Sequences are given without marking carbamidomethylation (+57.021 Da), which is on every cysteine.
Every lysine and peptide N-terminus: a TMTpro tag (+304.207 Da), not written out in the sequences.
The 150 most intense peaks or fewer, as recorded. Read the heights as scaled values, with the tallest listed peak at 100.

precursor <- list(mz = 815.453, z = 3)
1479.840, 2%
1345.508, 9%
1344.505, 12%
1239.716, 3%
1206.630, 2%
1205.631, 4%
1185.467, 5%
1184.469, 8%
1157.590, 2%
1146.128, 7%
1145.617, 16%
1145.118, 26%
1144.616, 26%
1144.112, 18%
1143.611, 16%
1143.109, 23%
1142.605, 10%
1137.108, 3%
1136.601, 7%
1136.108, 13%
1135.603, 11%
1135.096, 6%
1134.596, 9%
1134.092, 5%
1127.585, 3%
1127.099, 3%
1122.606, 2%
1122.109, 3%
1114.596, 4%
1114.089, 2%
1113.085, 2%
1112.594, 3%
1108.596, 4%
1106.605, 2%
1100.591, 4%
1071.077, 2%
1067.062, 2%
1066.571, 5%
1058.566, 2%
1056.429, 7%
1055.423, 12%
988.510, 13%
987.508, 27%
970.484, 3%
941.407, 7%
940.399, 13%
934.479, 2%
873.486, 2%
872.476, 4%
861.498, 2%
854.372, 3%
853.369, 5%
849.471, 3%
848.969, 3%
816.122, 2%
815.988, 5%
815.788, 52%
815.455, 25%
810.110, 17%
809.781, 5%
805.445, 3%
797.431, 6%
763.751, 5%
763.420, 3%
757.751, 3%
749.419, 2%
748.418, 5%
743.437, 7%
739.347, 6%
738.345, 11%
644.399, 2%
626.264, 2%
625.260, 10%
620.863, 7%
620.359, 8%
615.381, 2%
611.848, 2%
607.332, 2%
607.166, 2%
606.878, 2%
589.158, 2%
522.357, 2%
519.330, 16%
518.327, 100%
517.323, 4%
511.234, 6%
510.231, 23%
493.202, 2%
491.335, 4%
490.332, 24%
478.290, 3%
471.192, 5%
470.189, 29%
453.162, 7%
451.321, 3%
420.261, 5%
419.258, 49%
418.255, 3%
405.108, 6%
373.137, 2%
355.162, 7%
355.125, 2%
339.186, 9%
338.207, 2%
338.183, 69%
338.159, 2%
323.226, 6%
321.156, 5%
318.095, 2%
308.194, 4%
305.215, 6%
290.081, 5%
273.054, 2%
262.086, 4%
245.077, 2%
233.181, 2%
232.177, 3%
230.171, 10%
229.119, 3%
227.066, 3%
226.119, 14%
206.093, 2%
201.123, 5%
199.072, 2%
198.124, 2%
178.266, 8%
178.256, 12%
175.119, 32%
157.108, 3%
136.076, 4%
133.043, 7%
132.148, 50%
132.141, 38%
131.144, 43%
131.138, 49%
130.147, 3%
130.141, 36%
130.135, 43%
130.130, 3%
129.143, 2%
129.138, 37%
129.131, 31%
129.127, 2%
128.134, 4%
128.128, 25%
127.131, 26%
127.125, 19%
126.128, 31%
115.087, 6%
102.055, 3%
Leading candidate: GGVTEISAADKAEEFRR, probability 99%
Chemical formula: C93[13C]14H176N26[15N]4O34
Explained intensity: 52%
Bond coverage: 8 of 16
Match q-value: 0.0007
Taxon: Mus musculus
Observed mass: 2443.337 Da
Ions assigned: y1 = 175.119, y3 = 478.290, y4 = 607.332, y7 = 1239.716, y7²⁺ = 620.359, y12²⁺ = 848.969, b2 = 419.258, b3 = 518.327, b5 = 748.418, b6 = 861.498, b10 = 1205.631, y1-H2O = 157.108, y7-NH3²⁺ = 611.848, b16-NH3²⁺ = 1127.099, a3 = 490.332, precursor-NH3³⁺ = 809.781, precursor³⁺ = 815.455, imm. E = 102.055, intact tag = 305.215, reporter ion = 126.128, reporter ion = 127.125, reporter ion = 127.131, reporter ion = 128.128, reporter ion = 128.134, reporter ion = 129.127, reporter ion = 129.131, reporter ion = 129.138, reporter ion = 129.143, reporter ion = 130.130, reporter ion = 130.135, reporter ion = 130.141, reporter ion = 130.147, reporter ion = 131.138, reporter ion = 131.144, reporter ion = 132.141, reporter ion = 132.148, b2+i = 420.261, a3+i = 491.335, b3+i = 519.330, y7²⁺+i = 620.863, b5+i = 749.419, precursor³⁺+i = 815.788, precursor³⁺+2i = 816.122, y12²⁺+i = 849.471, b10+i = 1206.630

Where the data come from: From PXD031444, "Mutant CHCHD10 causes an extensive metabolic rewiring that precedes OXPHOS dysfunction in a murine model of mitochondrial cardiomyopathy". Sample from Mus musculus. Recorded for this sample: material: heart. Digested with trypsin. Mass spectrometer: Orbitrap Fusion Lumos. Fragmentation method: HCD.